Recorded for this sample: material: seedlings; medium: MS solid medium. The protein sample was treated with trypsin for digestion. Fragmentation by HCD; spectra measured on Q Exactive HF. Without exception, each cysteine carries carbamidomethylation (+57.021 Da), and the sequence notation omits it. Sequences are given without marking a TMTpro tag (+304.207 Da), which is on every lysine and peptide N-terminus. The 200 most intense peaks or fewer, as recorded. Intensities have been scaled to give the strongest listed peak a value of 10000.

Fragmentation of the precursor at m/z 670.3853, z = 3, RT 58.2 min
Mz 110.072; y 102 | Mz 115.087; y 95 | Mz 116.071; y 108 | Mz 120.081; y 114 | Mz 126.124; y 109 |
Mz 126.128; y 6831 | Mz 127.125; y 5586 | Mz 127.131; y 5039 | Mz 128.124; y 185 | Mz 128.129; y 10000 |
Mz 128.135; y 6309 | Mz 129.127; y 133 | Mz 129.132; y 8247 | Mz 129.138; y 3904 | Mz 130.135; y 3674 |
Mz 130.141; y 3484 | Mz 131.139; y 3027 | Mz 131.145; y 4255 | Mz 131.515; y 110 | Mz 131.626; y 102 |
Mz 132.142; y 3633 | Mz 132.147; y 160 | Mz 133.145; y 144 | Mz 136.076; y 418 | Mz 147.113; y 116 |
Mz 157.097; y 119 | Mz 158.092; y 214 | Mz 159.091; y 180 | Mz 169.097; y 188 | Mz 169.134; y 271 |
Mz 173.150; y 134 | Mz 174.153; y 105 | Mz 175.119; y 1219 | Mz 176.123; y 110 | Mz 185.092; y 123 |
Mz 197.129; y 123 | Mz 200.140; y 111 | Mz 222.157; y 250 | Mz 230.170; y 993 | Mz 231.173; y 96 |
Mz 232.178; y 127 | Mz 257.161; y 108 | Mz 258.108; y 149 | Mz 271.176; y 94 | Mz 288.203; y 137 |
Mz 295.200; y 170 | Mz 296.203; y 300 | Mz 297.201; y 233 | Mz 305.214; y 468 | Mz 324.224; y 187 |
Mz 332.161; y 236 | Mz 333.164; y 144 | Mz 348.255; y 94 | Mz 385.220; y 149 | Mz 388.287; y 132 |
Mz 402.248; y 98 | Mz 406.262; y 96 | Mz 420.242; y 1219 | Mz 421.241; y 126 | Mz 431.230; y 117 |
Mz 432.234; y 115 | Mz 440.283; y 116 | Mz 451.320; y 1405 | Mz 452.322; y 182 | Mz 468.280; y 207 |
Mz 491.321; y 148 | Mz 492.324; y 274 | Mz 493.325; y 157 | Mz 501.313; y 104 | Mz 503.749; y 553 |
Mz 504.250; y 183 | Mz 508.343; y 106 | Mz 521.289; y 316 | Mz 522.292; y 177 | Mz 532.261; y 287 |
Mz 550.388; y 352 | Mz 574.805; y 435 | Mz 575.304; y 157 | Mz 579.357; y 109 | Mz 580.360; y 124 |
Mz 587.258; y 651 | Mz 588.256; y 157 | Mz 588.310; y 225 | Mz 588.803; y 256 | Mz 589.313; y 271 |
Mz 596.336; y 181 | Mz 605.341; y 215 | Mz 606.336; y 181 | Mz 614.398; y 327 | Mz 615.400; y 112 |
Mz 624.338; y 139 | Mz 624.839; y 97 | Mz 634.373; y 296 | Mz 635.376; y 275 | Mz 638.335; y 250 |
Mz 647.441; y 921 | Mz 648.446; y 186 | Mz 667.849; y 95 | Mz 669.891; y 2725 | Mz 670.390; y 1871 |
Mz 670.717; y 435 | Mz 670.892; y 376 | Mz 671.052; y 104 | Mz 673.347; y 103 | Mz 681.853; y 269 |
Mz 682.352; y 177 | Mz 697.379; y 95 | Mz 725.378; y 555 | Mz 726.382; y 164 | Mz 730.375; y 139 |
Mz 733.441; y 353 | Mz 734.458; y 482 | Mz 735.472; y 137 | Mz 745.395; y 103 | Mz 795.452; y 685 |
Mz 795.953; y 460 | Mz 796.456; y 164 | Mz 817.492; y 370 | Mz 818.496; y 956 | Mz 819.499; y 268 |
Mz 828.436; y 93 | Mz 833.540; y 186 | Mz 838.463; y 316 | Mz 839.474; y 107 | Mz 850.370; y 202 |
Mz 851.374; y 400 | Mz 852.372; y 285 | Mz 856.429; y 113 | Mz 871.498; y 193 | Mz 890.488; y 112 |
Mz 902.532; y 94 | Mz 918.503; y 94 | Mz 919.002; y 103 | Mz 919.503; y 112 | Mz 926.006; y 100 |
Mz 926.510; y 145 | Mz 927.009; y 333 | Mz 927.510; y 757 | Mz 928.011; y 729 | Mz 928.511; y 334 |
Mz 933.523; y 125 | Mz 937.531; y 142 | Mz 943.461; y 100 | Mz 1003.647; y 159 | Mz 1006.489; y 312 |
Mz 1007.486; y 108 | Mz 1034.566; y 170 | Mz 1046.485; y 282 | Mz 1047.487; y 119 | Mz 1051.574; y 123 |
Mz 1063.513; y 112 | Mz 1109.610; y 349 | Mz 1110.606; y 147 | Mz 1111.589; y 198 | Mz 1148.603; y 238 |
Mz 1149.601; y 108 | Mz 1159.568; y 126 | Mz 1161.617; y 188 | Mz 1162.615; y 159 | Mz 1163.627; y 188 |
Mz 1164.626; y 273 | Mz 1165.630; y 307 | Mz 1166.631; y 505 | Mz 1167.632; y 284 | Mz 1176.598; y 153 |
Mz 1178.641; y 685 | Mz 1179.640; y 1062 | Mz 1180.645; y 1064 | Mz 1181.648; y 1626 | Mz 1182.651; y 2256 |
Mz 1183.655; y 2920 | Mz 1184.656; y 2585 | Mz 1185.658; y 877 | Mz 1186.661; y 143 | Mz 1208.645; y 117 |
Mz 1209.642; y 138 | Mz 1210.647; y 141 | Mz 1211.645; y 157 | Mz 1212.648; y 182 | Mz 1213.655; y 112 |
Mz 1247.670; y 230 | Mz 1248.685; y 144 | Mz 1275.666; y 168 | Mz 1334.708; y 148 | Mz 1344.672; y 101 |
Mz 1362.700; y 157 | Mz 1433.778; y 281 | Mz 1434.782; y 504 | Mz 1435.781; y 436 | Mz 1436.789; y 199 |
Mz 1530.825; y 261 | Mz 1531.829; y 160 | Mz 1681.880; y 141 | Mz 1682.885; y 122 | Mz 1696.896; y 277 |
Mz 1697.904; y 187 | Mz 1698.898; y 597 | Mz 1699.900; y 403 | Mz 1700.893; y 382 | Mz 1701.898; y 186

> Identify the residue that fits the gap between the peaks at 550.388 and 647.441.
The residue matching the gap of 97.053 is proline (P), residue mass 97.053.

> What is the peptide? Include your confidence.
DWREDGIVSPVK
Confidence: near certain

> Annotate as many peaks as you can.
126.124 (reporter); 126.128 (reporter); 127.125 (reporter); 127.131 (reporter); 128.124 (reporter); 128.129 (reporter); 128.135 (reporter); 129.127 (reporter); 129.132 (reporter); 129.138 (reporter); 130.135 (reporter); 130.141 (reporter); 131.139 (reporter); 131.145 (reporter); 132.142 (reporter); 132.147 (reporter); 133.145 (reporter); 159.091 (immonium W); 305.214 (intact tag); 324.224 (y3^2); 420.242 (b1); 451.320 (y1); 452.322 (y1 M+1); 503.749 (b5^2); 504.250 (b5^2 M+1); 532.261 (b6^2); 550.388 (y2); 587.258 (internal WRED); 588.256 (internal WRED M+1); 588.310 (b2-H2O); 588.803 (b7^2); 638.335 (b8^2); 647.441 (y3); 648.446 (y3 M+1); 681.853 (b9^2); 682.352 (b9^2 M+1); 730.375 (b10^2); 745.395 (b3-NH3); 795.452 (y11^2); 795.953 (y11^2 M+1); 796.456 (y11^2 M+2); 833.540 (y5); 1003.647 (y7); 1006.489 (b5); 1007.486 (b5 M+1); 1046.485 (b6-NH3); 1047.487 (b6-NH3 M+1); 1063.513 (b6); 1148.603 (a7); 1149.601 (a7 M+1); 1159.568 (b7-NH3); 1176.598 (b7); 1247.670 (a8); 1275.666 (b8); 1334.708 (a9); 1362.700 (b9)
Probably co-isolated: YQEIVNIR (2+, m/z 669.89): 175.119 (y1); 288.203 (y2); 402.248 (y3); 501.313 (y4); 596.336 (b2); 614.398 (y5); 725.378 (b3); 838.463 (b4); 871.498 (y7); 937.531 (b5); 1051.574 (b6)